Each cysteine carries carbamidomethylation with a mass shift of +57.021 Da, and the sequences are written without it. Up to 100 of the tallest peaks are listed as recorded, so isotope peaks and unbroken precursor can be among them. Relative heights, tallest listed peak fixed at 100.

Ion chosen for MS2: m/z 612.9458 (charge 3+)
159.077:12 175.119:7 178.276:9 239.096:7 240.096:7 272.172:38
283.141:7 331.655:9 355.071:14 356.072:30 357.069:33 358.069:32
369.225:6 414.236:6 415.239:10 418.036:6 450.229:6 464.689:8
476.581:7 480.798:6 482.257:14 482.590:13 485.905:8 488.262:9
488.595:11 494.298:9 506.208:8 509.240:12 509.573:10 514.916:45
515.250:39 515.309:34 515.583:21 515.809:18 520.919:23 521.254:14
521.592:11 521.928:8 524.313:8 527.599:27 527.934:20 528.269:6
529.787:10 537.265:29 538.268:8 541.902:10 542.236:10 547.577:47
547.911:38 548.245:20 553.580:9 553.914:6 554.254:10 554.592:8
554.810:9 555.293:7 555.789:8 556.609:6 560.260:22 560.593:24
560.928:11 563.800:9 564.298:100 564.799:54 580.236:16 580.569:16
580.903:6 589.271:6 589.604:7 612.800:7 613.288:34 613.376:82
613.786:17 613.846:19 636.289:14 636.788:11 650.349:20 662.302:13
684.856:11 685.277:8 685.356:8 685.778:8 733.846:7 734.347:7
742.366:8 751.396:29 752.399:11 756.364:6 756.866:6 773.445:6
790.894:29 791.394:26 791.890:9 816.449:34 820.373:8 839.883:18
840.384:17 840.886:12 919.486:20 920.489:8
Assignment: ASPDSRHS[Phospho]PATISSSTR
Confidence in the match: 0.80
Could also be: ASPDS[Phospho]RHSPATISSSTR (confidence 0.20)
Positional isomers that this scan does not fully resolve.
Fragment annotation, assuming the first: 159.08 [b2] | 175.12 [y1] | 450.23 [y4] | 537.27 [y5] | 538.27 [y5 isotope] | 560.26 [y15^3] | 560.59 [y15^3 isotope] | 560.93 [y15^3 2nd isotope] | 589.27 [y16^3] | 589.60 [y16^3 isotope] | 650.35 [y6] | 684.86 [y13-H3PO4^2] | 685.36 [y13-H3PO4^2 isotope] | 733.85 [y13^2] | 734.35 [y13^2 isotope] | 742.37 [y14-H3PO4^2] | 751.40 [y7] | 752.40 [y7 isotope] | 790.89 [y15-H3PO4^2] | 791.39 [y15-H3PO4^2 isotope] | 791.89 [y15-H3PO4^2 2nd isotope] | 820.37 [b8-H3PO4] | 839.88 [y15^2] | 840.38 [y15^2 isotope] | 840.89 [y15^2 2nd isotope] | 919.49 [y9] | 920.49 [y9 isotope]

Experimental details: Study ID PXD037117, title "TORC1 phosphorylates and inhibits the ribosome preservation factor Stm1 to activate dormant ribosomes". The study covers Saccharomyces cerevisiae and Homo sapiens. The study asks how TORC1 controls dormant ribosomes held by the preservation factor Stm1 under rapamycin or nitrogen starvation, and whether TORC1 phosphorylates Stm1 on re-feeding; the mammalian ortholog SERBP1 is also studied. Instrument for these spectra: Orbitrap Fusion Lumos.